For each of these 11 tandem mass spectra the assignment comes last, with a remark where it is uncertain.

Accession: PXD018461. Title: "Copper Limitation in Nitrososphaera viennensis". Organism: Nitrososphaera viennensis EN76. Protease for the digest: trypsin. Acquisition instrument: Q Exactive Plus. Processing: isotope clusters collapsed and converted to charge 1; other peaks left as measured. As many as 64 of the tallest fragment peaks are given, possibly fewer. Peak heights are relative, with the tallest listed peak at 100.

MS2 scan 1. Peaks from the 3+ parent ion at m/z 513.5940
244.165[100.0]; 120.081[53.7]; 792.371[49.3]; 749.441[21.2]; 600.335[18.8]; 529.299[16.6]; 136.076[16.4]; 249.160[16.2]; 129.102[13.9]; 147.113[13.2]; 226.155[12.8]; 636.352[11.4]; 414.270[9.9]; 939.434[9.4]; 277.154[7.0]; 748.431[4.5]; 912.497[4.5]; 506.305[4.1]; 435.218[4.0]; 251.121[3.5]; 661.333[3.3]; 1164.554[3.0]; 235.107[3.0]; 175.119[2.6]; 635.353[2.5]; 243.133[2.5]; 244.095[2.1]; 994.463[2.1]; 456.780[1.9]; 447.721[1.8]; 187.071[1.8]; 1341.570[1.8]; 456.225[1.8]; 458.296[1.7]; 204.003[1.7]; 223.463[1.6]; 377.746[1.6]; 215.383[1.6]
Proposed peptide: MFRIEDFADGLPK (0.99)
Protein: Glutamate--ammonia ligase (glnA2, A0A060HLL2)
What each peak is:
120.081 F immonium
129.102 y(1)-H2O
147.113 y(1)
187.071 internal-AD
226.155 y(2)-H2O
243.133 internal-IE
244.095 internal-ADG
244.165 y(2)
251.121 a(2)
414.270 y(4)
435.218 b(3)
529.299 y(5)
600.335 y(6)
792.371 b(6)
939.434 b(7)

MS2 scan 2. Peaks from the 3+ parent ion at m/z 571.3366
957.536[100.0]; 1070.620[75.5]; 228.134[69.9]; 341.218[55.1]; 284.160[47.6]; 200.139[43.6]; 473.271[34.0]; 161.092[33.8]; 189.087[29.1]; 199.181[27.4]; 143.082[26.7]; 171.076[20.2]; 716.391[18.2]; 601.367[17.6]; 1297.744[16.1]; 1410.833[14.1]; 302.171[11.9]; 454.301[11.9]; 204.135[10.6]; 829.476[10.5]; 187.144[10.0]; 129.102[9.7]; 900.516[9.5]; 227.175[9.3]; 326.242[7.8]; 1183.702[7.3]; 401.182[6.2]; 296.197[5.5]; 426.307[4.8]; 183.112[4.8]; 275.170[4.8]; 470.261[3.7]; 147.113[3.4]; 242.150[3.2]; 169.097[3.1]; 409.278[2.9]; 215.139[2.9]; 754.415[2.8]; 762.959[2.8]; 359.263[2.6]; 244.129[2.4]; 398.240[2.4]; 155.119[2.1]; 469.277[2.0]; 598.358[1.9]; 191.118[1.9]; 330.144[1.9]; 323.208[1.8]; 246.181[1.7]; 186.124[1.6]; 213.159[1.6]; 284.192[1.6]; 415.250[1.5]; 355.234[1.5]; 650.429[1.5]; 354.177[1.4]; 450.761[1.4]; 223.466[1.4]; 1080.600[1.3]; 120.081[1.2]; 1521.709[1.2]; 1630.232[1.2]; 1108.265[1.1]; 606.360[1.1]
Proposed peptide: STLLNIIGALDKPTAGK (0.99)
Protein: ABC efflux transporter, ATP-binding protein (NVIE_028580, A0A060HVQ3)
What each peak is:
129.102 y(1)-H2O
147.113 y(1)
161.092 a(2)
171.076 b(2)-H2O
186.124 y(2)-H2O
187.144 internal-TL-CO
189.087 b(2)
199.181 internal-LL-CO
204.135 y(2)
215.139 internal-TL
227.175 internal-LL
228.134 y(5)-H2O^2+
242.150 internal-IGA
244.129 internal-DK
275.170 y(3)
284.160 b(3)-H2O
302.171 b(3)
341.218 internal-LLN
355.234 internal-IIGA
398.240 internal-NIIG
415.250 b(4)
450.761 y(9)^2+
454.301 internal-LLNI
470.261 y(10)-H2O^2+
473.271 y(5)
601.367 y(6)
716.391 y(7)
829.476 y(8)
900.516 y(9)
957.536 y(10)
1070.620 y(11)
1183.702 y(12)
1297.744 y(13)
1410.833 y(14)

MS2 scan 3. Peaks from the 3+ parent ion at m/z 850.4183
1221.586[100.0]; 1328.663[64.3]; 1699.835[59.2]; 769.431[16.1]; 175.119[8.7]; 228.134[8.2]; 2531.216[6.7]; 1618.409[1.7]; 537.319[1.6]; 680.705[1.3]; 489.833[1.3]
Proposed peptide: ATYRIEDRTDPFEADHSSALVR (0.60)
What each peak is:
175.119 y(1)
769.431 y(7)
1221.586 b(10)
1328.663 y(12)

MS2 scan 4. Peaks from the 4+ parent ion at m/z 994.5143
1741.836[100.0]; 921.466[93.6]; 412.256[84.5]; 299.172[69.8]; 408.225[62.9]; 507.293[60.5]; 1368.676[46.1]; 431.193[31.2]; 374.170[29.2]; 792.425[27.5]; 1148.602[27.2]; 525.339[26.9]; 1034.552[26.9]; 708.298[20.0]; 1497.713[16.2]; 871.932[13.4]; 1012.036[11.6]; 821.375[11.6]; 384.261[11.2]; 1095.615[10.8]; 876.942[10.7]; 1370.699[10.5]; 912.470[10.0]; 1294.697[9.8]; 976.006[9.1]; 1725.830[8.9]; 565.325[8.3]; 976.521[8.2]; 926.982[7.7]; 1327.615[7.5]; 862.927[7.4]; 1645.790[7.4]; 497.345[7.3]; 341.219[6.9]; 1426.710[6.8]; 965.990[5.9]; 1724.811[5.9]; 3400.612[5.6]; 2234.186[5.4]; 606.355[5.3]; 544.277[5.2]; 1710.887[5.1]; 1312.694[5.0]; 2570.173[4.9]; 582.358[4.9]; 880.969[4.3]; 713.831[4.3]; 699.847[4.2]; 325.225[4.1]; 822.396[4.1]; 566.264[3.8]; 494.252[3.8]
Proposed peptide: AINLLGLEDRPTGQNC[Carbamidomethyl]VVAVLPFEGYNIEDAVVFNK (0.90)
Protein: DNA-directed RNA polymerase subunit beta (rpoB, A0A060HG39)
What each peak is:
299.172 b(3)
341.219 internal-INL
374.170 internal-PFE
384.261 a(4)
408.225 y(3)
412.256 b(4)
431.193 internal-PFEG
497.345 a(5)
507.293 y(4)
525.339 b(5)
565.325 b(6)-NH3
582.358 b(6)
606.355 y(5)
708.298 internal-PFEGYN
792.425 y(7)
876.942 b(16)^2+
921.466 y(8)
976.006 b(18)^2+
1034.552 y(9)
1095.615 b(10)
1148.602 y(10)
1368.676 y(12)
1497.713 y(13)
1724.811 y(15)-NH3
1725.830 y(31)^2+
1741.836 y(15)
2234.186 b(21)

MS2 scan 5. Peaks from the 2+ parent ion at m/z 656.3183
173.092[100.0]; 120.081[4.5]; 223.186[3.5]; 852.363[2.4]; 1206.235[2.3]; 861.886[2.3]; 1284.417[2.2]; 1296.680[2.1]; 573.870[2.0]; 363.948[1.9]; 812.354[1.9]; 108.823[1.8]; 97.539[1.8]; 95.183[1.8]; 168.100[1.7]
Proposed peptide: FVFTMDEVGIPG (0.60)
What each peak is:
120.081 F immonium
173.092 y(2)
852.363 b(7)-H2O

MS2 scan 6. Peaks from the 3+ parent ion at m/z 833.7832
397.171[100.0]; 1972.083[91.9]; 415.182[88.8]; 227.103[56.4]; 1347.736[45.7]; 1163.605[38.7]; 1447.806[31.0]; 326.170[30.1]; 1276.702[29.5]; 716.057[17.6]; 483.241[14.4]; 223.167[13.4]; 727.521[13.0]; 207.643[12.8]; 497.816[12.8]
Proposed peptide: EGLDIPEVSLVAILDADKEGFLR (0.60)
What each peak is:
227.103 internal-PE
326.170 internal-DIP
397.171 b(4)-H2O
415.182 b(4)
1163.605 y(10)
1276.702 y(11)
1347.736 y(12)
1972.083 y(18)

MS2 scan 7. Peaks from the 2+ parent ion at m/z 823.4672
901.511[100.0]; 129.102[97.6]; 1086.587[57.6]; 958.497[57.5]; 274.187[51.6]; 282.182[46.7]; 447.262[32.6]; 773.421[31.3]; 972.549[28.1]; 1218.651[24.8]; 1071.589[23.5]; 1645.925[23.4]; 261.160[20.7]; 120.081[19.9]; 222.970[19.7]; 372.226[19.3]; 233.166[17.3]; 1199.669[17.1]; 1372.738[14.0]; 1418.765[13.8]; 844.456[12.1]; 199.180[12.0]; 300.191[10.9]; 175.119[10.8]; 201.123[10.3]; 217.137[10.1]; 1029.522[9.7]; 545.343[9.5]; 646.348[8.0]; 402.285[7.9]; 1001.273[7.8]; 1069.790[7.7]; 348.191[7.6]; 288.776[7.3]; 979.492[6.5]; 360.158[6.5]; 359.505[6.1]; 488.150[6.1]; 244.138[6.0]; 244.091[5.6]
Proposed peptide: KVSIFINAPLSSDVR (0.99)
Protein: SnoaL-like domain-containing protein (NVIE_013000, A0A060HJT8)
What each peak is:
120.081 F immonium
175.119 y(1)
274.187 y(2)
282.182 internal-APL
300.191 internal-VSI
348.191 internal-SIF
447.262 internal-VSIF
773.421 y(7)
844.456 y(8)
958.497 y(9)
1071.589 y(10)
1218.651 y(11)
1372.738 b(13)
1418.765 y(13)
1645.925 precursor

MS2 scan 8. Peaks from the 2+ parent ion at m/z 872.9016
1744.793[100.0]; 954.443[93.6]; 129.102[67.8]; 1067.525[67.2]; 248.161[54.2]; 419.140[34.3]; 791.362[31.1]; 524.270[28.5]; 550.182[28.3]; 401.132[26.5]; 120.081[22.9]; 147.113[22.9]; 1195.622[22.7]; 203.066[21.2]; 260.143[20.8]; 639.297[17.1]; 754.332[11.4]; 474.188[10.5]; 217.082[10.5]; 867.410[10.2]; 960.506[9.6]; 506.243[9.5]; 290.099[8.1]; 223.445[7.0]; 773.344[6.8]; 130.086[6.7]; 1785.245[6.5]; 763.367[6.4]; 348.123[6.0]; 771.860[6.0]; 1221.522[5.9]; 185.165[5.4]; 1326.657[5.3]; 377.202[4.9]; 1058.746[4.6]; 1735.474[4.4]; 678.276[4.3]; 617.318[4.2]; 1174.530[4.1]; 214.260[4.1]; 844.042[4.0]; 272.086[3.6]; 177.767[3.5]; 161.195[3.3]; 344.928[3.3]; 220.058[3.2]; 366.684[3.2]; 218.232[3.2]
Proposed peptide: SDSEMKISIDDFETK (0.99)
Protein: Small ribosomal subunit protein uS2 (rps2p, A0A060HFP8)
What each peak is:
120.081 F immonium
129.102 y(1)-H2O
130.086 y(1)-NH3
147.113 y(1)
203.066 b(2)
217.082 internal-SE
248.161 y(2)
260.143 internal-MK
272.086 b(3)-H2O
290.099 b(3)
348.123 internal-SEM
377.202 y(3)
401.132 b(4)-H2O
419.140 b(4)
524.270 y(4)
550.182 b(5)
639.297 y(5)
678.276 b(6)
754.332 y(6)
763.367 y(13)-NH3^2+
771.860 y(13)^2+
773.344 b(7)-H2O
791.362 b(7)
867.410 y(7)
954.443 y(8)
1067.525 y(9)
1195.622 y(10)
1221.522 b(11)
1326.657 y(11)
1744.793 precursor

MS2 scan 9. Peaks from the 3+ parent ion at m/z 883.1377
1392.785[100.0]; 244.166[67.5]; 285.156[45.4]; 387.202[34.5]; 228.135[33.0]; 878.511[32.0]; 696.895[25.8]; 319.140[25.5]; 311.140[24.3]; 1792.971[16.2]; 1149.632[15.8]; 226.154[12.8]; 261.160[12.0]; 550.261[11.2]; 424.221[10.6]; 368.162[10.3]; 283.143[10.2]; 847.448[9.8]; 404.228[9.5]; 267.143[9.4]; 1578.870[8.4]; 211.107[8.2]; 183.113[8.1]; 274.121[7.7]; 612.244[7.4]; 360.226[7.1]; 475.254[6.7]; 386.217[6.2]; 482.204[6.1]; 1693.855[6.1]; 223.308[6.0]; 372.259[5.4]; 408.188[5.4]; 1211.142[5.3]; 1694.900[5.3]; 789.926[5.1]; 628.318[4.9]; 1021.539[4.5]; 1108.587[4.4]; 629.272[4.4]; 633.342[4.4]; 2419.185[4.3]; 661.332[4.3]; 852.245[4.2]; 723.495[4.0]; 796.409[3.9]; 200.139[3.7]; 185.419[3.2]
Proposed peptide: LNGFYFIVDWPTSTKPFYVKPK (0.90)
Protein: Aspartate--tRNA(Asp/Asn) ligase (aspS2, A0A060HJF1)
What each peak is:
200.139 a(2)
211.107 b(2)-NH3
226.154 y(2)-H2O
228.135 b(2)
244.166 y(2)
261.160 internal-FI
267.143 b(3)-H2O
283.143 internal-FY-CO
285.156 b(3)
311.140 internal-FY
319.140 internal-NGF
360.226 internal-FIV
368.162 internal-GFY
372.259 y(3)
408.188 internal-PFY
424.221 internal-YFI
475.254 internal-FIVD
482.204 internal-NGFY
696.895 y(12)^2+
789.926 y(13)^2+
847.448 y(14)^2+
878.511 y(7)
1108.587 y(18)^2+
1392.785 y(12)
1578.870 y(13)
1792.971 y(15)

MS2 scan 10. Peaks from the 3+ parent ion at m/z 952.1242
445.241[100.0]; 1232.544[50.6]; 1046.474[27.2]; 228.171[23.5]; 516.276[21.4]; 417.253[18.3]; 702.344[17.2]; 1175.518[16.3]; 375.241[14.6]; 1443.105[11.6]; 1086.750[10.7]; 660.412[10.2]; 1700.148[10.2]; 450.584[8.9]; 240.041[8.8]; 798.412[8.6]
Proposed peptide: VKFIQMTDKGDM[Oxidation]LVGEGEGTGEAPNSK (0.50); or VKFIQM[Oxidation]TDKGDMLVGEGEGTGEAPNSK (0.40)
These differ only in where the modification sits.
Protein: Uncharacterized protein (NVIE_026960, A0A060HND6)
What each peak is (best match):
228.171 b(2)
375.241 b(3)
445.241 y(4)
516.276 y(5)
702.344 y(7)
1046.474 y(11)
1175.518 y(12)
1232.544 y(13)

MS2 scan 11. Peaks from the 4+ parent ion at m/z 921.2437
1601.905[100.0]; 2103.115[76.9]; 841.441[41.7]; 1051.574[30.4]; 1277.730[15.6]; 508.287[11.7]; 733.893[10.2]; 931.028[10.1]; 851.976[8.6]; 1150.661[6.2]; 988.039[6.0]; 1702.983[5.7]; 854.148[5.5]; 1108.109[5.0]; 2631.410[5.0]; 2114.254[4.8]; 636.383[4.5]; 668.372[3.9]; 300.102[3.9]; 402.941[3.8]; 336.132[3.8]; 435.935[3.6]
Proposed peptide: KVANEIDAPLVANMIEDGVTPNLTGQELLKLGYR (0.90)
Protein: Putative isocitrate lyase /carboxyphosphonoenolpyruvate phosphonomutase (NVIE_004460, A0A060HM36)
What each peak is:
508.287 y(4)
636.383 y(5)
668.372 b(13)^2+
733.893 b(14)^2+
841.441 b(8)
851.976 y(15)^2+
1051.574 b(10)
1150.661 b(11)
1277.730 y(11)
1601.905 y(14)
1702.983 y(15)
2103.115 y(19)
2631.410 y(24)